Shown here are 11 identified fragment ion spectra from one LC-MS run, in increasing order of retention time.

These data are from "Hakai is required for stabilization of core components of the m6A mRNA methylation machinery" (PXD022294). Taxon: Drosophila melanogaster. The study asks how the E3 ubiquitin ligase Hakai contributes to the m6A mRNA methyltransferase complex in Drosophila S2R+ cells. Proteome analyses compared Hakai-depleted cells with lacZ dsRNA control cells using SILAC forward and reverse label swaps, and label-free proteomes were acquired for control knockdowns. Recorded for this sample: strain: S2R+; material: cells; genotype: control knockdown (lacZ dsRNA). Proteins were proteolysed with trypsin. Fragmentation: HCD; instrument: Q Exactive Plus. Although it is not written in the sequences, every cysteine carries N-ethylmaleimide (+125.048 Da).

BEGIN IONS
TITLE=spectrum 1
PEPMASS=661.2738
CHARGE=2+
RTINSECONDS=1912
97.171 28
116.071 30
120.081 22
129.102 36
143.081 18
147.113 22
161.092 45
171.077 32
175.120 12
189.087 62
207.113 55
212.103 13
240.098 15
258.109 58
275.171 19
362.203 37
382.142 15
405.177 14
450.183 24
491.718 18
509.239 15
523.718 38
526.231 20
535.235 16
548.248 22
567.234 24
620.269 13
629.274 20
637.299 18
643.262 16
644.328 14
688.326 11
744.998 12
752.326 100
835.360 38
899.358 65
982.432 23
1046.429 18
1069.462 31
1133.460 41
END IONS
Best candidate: STSFM[Oxidation]DQM[Oxidation]SGAK, 99%
Precursor mass error: +0.3 ppm; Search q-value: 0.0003
What each peak is: 752.326 = y7, 899.358 = y8, 189.087 = b2, 258.109 = b3-18, 161.092 = a2, 1133.460 = y10, 835.360 = y8-64, 523.718 = y9(2+), 362.203 = y4, 129.102 = y1-18, 171.077 = b2-18, 1069.462 = y10-64, 450.183 = y8(2+), 567.234 = y10(2+), 982.432 = y9-64, 147.113 = y1, 120.081 = immonium F, 629.274 = p-64(2+), 275.171 = y3, 637.299 = y6, 491.718 = y9-64(2+), 1046.429 = y9, 535.235 = y10-64(2+), 509.239 = y5, 382.142 = internal SFM[Oxidation], 405.177 = b4-18, 620.269 = y6-17, 688.326 = y7-64

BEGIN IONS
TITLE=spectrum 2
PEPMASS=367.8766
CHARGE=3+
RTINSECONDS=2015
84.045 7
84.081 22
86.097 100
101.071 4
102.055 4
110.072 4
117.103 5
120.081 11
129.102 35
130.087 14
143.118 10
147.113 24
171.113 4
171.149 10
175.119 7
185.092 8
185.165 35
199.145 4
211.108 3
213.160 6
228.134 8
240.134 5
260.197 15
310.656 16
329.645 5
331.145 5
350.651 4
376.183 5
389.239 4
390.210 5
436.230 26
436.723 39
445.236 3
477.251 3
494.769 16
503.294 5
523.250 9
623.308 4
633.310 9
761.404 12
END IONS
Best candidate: LVQKEDELK, 99%
Precursor mass error: +0.2 ppm; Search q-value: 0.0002
What each peak is: 86.097 = immonium L/I, 436.723 = y7-17(2+), 185.165 = a2, 129.102 = y1-18, 436.230 = y7-18(2+), 147.113 = y1, 84.081 = immonium K-17, 494.769 = y8(2+), 260.197 = y2, 130.087 = y1-17, 761.404 = y6, 633.310 = y5, 228.134 = internal VQ, 84.045 = immonium E-18, 213.160 = b2, 101.071 = immonium Q, 102.055 = immonium E, 389.239 = y3, 445.236 = y7(2+)

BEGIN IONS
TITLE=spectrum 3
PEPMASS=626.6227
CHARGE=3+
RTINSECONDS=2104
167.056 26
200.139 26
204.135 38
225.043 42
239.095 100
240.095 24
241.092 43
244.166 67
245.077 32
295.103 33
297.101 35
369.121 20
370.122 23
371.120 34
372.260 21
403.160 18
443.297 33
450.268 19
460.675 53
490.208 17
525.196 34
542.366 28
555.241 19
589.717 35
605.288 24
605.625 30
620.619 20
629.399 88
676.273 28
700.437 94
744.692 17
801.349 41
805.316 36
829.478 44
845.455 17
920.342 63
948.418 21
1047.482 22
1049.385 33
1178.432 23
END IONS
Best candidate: M[Oxidation]RADGEEDEEASVAKPK, 99%
Precursor mass error: -0.5 ppm; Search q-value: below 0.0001
What each peak is: 700.437 = y7, 629.399 = y6, 244.166 = y2, 920.342 = b8, 460.675 = b8(2+), 829.478 = y8, 805.316 = b7, 589.717 = b10(2+), 525.196 = b9(2+), 1049.385 = b9, 443.297 = y4, 245.077 = internal ED, 605.625 = p-64(3+) isotope, 676.273 = b6, 542.366 = y5, 200.139 = internal AK, 605.288 = p-64(3+), 1178.432 = b10, 372.260 = y3, 620.619 = p-18(3+), 403.160 = b7(2+), 490.208 = b4

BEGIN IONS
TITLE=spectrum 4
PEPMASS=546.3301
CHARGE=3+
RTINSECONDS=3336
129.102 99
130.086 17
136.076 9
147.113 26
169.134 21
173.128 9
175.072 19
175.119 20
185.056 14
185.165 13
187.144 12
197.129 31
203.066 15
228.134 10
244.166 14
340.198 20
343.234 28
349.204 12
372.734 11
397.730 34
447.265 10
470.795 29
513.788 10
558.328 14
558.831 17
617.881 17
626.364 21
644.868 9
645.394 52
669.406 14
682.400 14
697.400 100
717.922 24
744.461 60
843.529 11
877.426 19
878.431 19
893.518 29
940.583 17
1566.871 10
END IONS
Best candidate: AVRPTTAPVVSSKPVK, 90%
Precursor mass error: +0.8 ppm; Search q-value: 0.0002
What each peak is: 697.400 = b7, 129.102 = y1-18, 744.461 = y7, 645.394 = y6, 397.730 = b8(2+), 197.129 = internal PV, 470.795 = y9(2+), 893.518 = b9, 343.234 = y3, 147.113 = y1, 169.134 = internal PV-28, 626.364 = b6, 340.198 = b7-18(2+), 175.072 = internal SS, 940.583 = y9, 130.086 = y1-17, 669.406 = a7, 349.204 = b7(2+), 843.529 = y8, 372.734 = y7(2+), 447.265 = b9(2+)

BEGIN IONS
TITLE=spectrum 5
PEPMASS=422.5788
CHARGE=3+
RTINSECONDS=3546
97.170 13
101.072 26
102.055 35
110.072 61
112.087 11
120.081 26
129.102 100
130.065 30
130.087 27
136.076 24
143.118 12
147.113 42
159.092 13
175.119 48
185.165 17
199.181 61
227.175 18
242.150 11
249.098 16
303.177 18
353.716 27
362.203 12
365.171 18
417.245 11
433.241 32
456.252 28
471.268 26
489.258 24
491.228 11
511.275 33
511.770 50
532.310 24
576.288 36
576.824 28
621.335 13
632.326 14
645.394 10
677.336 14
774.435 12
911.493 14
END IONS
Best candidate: LLQHEIVASQK, 99%
Precursor mass error: +0.5 ppm; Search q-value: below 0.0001
What each peak is: 129.102 = y1-18, 199.181 = a2, 110.072 = immonium H, 511.770 = y9-17(2+), 147.113 = y1, 102.055 = immonium E, 511.275 = y9-18(2+), 433.241 = y4, 576.824 = y10(2+), 456.252 = y8(2+), 130.087 = y1-17, 101.072 = immonium Q, 532.310 = y5, 227.175 = b2, 911.493 = y8, 621.335 = b5, 774.435 = y7, 362.203 = y3, 417.245 = b7(2+), 242.150 = internal LQ, 645.394 = y6

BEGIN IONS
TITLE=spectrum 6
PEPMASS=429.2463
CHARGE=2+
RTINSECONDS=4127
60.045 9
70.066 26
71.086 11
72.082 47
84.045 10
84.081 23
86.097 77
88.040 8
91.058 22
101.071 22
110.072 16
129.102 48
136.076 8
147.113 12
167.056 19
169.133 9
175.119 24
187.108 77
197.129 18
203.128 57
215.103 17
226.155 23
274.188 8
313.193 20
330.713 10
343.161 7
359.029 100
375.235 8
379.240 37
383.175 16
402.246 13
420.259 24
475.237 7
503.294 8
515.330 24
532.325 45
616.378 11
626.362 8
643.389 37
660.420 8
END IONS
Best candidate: DVQLQVR, 98%
Precursor mass error: +1.6 ppm; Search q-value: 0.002
What each peak is: 187.108 = a2, 86.097 = immonium L/I, 72.082 = immonium V, 643.389 = y5, 175.119 = y1, 515.330 = y4, 101.071 = immonium Q, 215.103 = b2, 402.246 = y3, 84.045 = immonium Q-17, 88.040 = a1, 274.188 = y2, 626.362 = y5-17, 343.161 = b3

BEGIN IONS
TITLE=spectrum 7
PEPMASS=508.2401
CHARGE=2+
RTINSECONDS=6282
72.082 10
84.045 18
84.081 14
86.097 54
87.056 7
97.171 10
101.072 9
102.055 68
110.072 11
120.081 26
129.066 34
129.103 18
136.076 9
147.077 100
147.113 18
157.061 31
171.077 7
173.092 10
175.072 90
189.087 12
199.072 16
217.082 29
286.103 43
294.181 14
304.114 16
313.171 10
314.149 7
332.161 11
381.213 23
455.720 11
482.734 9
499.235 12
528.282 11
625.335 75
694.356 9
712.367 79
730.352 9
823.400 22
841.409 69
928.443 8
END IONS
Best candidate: SSESPFSFK, 99%
Precursor mass error: -0.2 ppm; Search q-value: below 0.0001
What each peak is: 147.077 = a2, 175.072 = b2, 712.367 = y6, 625.335 = y5, 841.409 = y7, 102.055 = immonium E, 286.103 = b3-18, 157.061 = b2-18, 217.082 = internal SE, 120.081 = immonium F, 381.213 = y3, 823.400 = y7-18, 129.103 = y1-18, 147.113 = y1, 84.045 = immonium E-18, 199.072 = internal SE-18, 304.114 = b3, 294.181 = y2, 84.081 = immonium K-17, 499.235 = p-18(2+), 189.087 = internal SE-28, 332.161 = internal SPF, 455.720 = y8-18(2+), 528.282 = y4, 313.171 = y5(2+), 694.356 = y6-18, 928.443 = y8, 314.149 = internal SPF-18

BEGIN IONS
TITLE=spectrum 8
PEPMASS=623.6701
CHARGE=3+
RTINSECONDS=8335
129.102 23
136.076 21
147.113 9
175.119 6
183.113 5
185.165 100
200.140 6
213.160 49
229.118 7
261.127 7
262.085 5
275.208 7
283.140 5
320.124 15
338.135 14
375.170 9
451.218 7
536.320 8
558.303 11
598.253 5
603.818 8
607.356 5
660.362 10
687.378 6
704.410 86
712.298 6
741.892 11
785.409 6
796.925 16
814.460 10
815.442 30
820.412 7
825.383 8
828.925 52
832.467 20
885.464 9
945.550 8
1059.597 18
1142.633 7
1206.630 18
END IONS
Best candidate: VLSSYIM[Oxidation]NIQPANFKK, 99%
Precursor mass error: +1.0 ppm; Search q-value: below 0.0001
What each peak is: 185.165 = a2, 704.410 = y6, 828.925 = y14(2+), 213.160 = b2, 815.442 = y7-17, 129.102 = y1-18, 136.076 = immonium Y, 832.467 = y7, 1059.597 = y9, 1206.630 = y10, 796.925 = y14-64(2+), 320.124 = internal SSY-18, 338.135 = internal SSY, 558.303 = internal PANFK, 741.892 = y12(2+), 660.362 = y11(2+), 375.170 = internal IM[Oxidation]N, 885.464 = y15(2+), 147.113 = y1, 603.818 = y10(2+), 945.550 = y8, 536.320 = y4, 820.412 = y14-17(2+), 261.127 = internal IM[Oxidation], 451.218 = internal LSSY, 1142.633 = y10-64, 275.208 = y2, 785.409 = y13(2+), 687.378 = y6-17, 607.356 = y5, 262.085 = internal M[Oxidation]N, 283.140 = internal PAN

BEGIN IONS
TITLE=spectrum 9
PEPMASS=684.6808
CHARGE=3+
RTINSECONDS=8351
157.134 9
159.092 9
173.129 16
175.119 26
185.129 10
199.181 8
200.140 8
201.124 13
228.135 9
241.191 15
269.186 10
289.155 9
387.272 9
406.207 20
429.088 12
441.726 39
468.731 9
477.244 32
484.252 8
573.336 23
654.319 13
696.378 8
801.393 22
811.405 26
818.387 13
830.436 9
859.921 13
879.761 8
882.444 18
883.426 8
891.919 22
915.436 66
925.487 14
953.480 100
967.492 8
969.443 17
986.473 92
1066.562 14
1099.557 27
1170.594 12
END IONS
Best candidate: NSRPLQDAAIANCGELVR, 99%
Precursor mass error: -0.6 ppm; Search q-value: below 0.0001
What each peak is: 953.480 = b9, 986.473 = y8, 915.436 = y7, 441.726 = b8(2+), 477.244 = b9(2+), 1099.557 = y9, 811.405 = b7, 175.119 = y1, 573.336 = y5, 801.393 = y6, 406.207 = b7(2+), 882.444 = b8, 969.443 = y8-17, 1066.562 = b10, 925.487 = a9, 1170.594 = y10, 185.129 = internal AI, 468.731 = b9-17(2+), 387.272 = y3, 157.134 = internal AI-28, 696.378 = b6

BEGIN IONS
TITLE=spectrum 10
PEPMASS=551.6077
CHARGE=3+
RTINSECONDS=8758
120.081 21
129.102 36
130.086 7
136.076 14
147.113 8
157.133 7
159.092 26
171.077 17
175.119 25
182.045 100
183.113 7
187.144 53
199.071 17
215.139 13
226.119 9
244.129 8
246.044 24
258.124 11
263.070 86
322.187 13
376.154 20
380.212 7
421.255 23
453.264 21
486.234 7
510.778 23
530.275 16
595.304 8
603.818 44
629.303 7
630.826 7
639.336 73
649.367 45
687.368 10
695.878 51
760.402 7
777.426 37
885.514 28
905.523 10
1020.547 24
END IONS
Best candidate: DM[Oxidation]IAWDKQVEVFR, 99%
Precursor mass error: -0.9 ppm; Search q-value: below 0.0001
What each peak is: 263.070 = b2, 639.336 = y10(2+), 695.878 = y11(2+), 649.367 = y5, 603.818 = y9(2+), 777.426 = y6, 159.092 = immonium W, 175.119 = y1, 1020.547 = y8, 421.255 = y3, 510.778 = y8(2+), 120.081 = immonium F, 453.264 = y7(2+), 376.154 = b3, 199.071 = b2-64, 530.275 = p-64(3+), 322.187 = y2, 258.124 = internal AW, 905.523 = y7, 687.368 = y11-17(2+), 595.304 = y9-17(2+), 244.129 = internal DK, 760.402 = y6-17, 486.234 = internal IAWD, 630.826 = y10-17(2+), 380.212 = y6-18(2+)

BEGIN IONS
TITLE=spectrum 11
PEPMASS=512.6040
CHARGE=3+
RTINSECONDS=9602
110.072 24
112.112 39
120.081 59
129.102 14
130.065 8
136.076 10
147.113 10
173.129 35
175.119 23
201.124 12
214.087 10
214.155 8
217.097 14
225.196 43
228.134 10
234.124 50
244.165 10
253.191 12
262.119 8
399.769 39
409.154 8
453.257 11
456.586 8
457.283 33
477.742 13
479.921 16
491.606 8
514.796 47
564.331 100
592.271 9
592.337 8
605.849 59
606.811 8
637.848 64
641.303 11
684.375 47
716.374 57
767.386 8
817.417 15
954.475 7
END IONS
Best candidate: NFM[Oxidation]VDDILQIRR, 99%
Precursor mass error: -1.6 ppm; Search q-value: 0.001
What each peak is: 564.331 = y9(2+), 637.848 = y10(2+), 120.081 = immonium F, 605.849 = y10-64(2+), 234.124 = a2, 514.796 = y8(2+), 399.769 = y6(2+), 457.283 = y7(2+), 175.119 = y1, 409.154 = b3, 262.119 = b2